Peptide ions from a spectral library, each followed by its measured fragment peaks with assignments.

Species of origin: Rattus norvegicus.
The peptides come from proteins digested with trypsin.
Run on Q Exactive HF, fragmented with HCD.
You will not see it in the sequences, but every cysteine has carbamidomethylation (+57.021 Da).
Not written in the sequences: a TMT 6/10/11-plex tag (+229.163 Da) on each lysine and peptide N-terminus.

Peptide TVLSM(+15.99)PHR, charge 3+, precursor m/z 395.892
101.071	10	?
102.055	4	?
110.072	35	imm(H)
112.087	29	imm(R-NH3)
115.087	11	?
116.071	21	?
120.081	9	?
143.118	5	?
157.109	5	y1-H2O+
158.093	36	y1-NH3+
159.092	4	?
175.119	100	y1+
175.157	4	?
176.159	7	?
188.160	6	?
200.103	6	?
215.114	6	?
216.929	40	?
216.954	5	?
226.119	4	?
227.103	5	?
230.146	4	?
230.170	52	tag ion
235.118	4	?
248.181	8	?
269.123	9	?
273.134	4	?
304.275	5	?
304.311	7	?
328.200	4	?
331.220	4	b1+
340.161	4	?
345.225	9	?
357.188	5	?
361.212	11	?
374.217	11	?
376.275	21	?
388.256	7	?
409.231	14	y3+
416.249	17	?
430.289	26	b2+
432.253	4	?
448.239	9	?
459.293	4	?
473.328	28	?
487.288	31	?
491.304	12	?
504.315	9	?
529.357	12	?
543.374	4	b3+
560.294	7	?
561.316	12	?
563.292	7	?
570.282	5	?
612.393	8	b4-H2O+
615.339	14	?
617.316	5	?
618.345	10	?
630.411	4	b4+
631.328	13	?
632.330	30	?
633.340	39	?
635.336	47	?
638.341	15	?
Est. probability: 95%

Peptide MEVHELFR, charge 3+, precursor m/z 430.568
102.056	7	imm(E)
110.072	100	imm(H)
120.081	21	imm(F)
136.076	18	?
149.045	6	?
155.082	24	?
167.055	5	?
175.120	20	y1+
209.093	5	?
213.650	5	?
216.801	26	?
230.171	47	tag ion
237.168	17	?
301.245	15	?
305.162	8	y2-NH3+
315.214	22	?
315.715	23	?
317.202	12	?
322.188	6	y2+
329.239	72	?
342.019	5	?
349.696	8	?
351.190	18	y5++
355.718	6	?
359.029	14	?
360.029	37	?
361.027	25	?
361.211	8	b1+
363.694	7	b4++
376.276	100	?
400.276	6	?
402.295	9	?
426.290	6	?
428.216	7	b5++
435.273	22	y3+
462.259	8	a2+
469.301	6	?
473.332	20	?
475.344	20	?
487.309	22	?
489.365	9	?
490.255	54	b2+
505.320	5	?
529.338	7	?
530.350	28	?
532.367	57	?
543.334	6	?
546.304	5	y4-H2O+
557.332	34	?
561.329	11	a3+
564.315	40	y4+
589.324	36	b3+
614.360	5	?
615.359	8	?
622.375	6	?
629.419	30	?
631.412	8	?
632.365	6	?
641.373	6	?
650.374	26	?
658.384	13	?
659.386	15	?
672.375	6	?
701.381	9	y5+
Est. probability: 99%